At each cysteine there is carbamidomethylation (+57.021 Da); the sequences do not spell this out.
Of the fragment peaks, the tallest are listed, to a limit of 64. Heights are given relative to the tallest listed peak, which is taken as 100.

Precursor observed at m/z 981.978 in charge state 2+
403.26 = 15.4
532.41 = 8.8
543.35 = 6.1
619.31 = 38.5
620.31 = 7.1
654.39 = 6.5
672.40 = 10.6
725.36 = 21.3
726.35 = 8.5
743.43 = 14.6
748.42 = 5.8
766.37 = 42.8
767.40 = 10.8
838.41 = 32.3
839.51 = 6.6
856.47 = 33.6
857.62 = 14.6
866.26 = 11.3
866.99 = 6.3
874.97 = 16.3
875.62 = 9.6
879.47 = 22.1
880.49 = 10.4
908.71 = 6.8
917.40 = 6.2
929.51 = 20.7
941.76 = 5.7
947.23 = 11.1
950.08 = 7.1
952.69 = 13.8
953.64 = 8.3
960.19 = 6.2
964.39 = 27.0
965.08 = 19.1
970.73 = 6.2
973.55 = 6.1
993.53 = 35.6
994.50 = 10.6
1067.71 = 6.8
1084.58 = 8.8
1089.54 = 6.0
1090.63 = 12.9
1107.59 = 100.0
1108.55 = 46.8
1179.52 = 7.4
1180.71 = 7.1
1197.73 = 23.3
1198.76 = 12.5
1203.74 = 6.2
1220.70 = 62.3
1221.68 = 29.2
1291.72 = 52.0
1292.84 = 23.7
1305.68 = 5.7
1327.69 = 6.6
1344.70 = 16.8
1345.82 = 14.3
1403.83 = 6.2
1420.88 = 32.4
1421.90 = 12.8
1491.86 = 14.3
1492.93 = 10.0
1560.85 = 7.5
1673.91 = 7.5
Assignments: y(3) (403.26) | y(4) (532.41) | b(5) (543.35) | y(5) (619.31) | y(5) M+1 (620.31) | b(6)-H2O (654.39) | b(6) (672.40) | b(7)-H2O (725.36) | b(7) (743.43) | y(6)-H2O (748.42) | y(6) (766.37) | y(6) M+1 (767.40) | b(8)-H2O (838.41) | b(8) (856.47) | b(8) M+1 (857.62) | y(15)²⁺ (874.97) | y(7) (879.47) | y(7) M+1 (880.49) | b(9) (970.73) | y(8) (993.53) | y(8) M+1 (994.50) | b(10) (1084.58) | y(9)-H2O (1089.54) | y(9)-NH3 (1090.63) | y(9) (1107.59) | y(9) M+1 (1108.55) | b(11)-H2O (1179.52) | b(11) (1197.73) | b(11) M+1 (1198.76) | y(10)-NH3 (1203.74) | y(10) (1220.70) | y(10) M+1 (1221.68) | y(11) (1291.72) | y(11) M+1 (1292.84) | b(12)-NH3 (1327.69) | b(12) (1344.70) | b(12) M+1 (1345.82) | y(12) (1420.88) | y(12) M+1 (1421.90) | y(13) (1491.86) | y(13) M+1 (1492.93) | b(14) (1560.85) | b(15) (1673.91)
Peptide call: TIEQAEALNNIM(+15.99)SELDR
Estimated probability: 99%
Other candidates: none close
Modifications: oxidation on M12
Calculated monoisotopic mass: 1961.9364 Da
Bonds covered: 13 of 16
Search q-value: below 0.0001
Precursor neutral mass: 1961.941 Da
Residues whose order the peaks leave open: T1-I2, E3-Q4, D16-R17

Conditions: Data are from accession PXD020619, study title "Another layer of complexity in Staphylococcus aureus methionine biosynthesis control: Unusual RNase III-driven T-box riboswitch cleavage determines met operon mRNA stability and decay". Sample from Staphylococcus aureus subsp. aureus str. Newman. Experimental condition: strain: Newman; material: cells; medium: chemically defined medium without methionine; treatment: methionine addition after methionine deprivation; dose: 10 mM methionine; time: 60 min after methionine addition; method: Orbitrap Elite, label-free. Proteins were cut into peptides with trypsin. The experiment used CID for fragmentation. Fragment m/z values are accurate only to about 0.5.